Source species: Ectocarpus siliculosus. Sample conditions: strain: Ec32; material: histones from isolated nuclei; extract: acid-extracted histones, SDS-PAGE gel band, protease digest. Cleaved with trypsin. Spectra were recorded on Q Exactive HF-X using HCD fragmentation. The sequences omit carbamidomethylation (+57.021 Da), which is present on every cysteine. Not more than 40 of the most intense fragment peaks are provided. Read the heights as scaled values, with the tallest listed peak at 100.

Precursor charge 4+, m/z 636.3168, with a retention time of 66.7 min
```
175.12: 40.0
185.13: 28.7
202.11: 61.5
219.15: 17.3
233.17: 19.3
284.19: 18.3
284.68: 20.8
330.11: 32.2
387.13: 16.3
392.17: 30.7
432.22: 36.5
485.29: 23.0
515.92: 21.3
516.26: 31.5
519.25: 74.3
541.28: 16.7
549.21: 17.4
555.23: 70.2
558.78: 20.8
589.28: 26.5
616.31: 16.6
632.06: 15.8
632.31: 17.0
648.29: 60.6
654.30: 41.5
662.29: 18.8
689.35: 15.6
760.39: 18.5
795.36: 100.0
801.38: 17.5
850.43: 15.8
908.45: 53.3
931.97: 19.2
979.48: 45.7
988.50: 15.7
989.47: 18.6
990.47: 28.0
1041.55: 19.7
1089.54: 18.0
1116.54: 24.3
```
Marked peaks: 175.12 = y1 +R | 432.22 = y4 +GAE | 519.25 = y5 +S | 648.29 = y6 +E | 795.36 = y7 +F | 908.45 = y8 +L | 979.48 = y9 +A | 1116.54 = y10 +H | 558.78 = y10²⁺ | 850.43 = y15²⁺ | 931.97 = y16²⁺ +Y | 1089.54 = y19-H2O²⁺ | 330.11 = b3-NH3 | 387.13 = b4-NH3 | 549.21 = b5-H2O | 662.29 = b6-H2O | 632.06 = precursor-NH3⁴⁺ | 185.13 = int. AL | 632.31 = precursor-NH3⁴⁺ 13C
Possible sequences:
* QAM(+15.99)GYIYDKQLVHALFESGAER - confident, 99%
Modified residues: oxidation on M3; Molecular formula: C113H172N30O35S; Calculated mass: 2541.2322 Da; Error: +2.3 ppm; Protein match: Large ribosomal subunit protein bL17c (Esi_0063_0061, D7G590); Position in protein: 130-151; Organism: Ectocarpus siliculosus; Measured neutral mass: 2541.238 Da; Stretches of unproven order: Q1-I6, D8-V12, G19-E21